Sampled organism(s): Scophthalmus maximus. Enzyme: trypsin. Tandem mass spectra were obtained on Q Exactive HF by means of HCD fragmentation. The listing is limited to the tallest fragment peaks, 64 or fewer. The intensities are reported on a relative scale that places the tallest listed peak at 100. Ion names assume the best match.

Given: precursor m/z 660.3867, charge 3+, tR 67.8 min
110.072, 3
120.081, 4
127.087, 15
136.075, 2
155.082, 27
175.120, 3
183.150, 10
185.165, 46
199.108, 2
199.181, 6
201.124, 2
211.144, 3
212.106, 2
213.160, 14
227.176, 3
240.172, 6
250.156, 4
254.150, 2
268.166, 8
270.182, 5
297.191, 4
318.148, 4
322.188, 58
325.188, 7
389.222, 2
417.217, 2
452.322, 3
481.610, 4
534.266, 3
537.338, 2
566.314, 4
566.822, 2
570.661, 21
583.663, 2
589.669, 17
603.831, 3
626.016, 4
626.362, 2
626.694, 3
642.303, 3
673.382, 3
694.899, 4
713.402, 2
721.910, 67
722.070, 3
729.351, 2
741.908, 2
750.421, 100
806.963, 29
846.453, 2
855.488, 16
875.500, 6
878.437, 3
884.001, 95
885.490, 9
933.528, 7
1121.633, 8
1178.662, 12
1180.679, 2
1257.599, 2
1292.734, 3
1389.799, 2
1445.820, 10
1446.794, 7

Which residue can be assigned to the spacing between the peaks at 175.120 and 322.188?
The spacing of 147.068 matches phenylalanine (F), whose residue mass is 147.068.

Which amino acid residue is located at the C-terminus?
It is arginine (R).

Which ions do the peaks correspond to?
175.12 is y1 +R | 322.19 is y2 +F | 534.27 is y4 +PD | 566.31 is y9 2+ | 673.38 is y11 2+ +TL | 721.91 is y12 2+ +P | 750.42 is y13 2+ +G | 806.96 is y14 2+ +L | 855.49 is y15 2+ +P | 570.66 is y15 3+ | 884.00 is y16 2+ +G | 589.67 is y16 3+ | 933.53 is y17 2+ +V | 213.16 is b2 +LV | 270.18 is b3 +G | 537.34 is b6 +PLG | 713.40 is y12-NH3 2+ | 741.91 is y13-NH3 2+ | 185.17 is a2 | 127.09 is GP-CO internal | 155.08 is GP internal | 183.15 is PL-CO internal | 199.11 is PT internal | 211.14 is PL internal | 254.15 is VGP internal | 268.17 is GPL internal | 325.19 is GPLG internal | 120.08 is imm. F

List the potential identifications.
  LVGPLGPTLVQTLRPDFR 0.99